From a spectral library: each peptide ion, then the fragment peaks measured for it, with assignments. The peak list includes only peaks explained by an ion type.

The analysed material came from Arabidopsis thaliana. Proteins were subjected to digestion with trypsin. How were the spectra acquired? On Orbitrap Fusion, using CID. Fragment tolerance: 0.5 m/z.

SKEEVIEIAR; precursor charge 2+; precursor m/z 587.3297
474.19;0.34 = b4 | 488.29;0.34 = y4 | 573.38;0.23 = b5 | 578.28;0.65 = p-H2O^2 | 601.26;0.33 = y5 |
700.67;0.29 = y6 | 815.46;0.17 = b7 | 829.55;0.51 = y7 | 830.37;0.19 = y7 13C | 958.60;1.00 = y8 |
999.42;0.20 = b9
Match probability: 0.99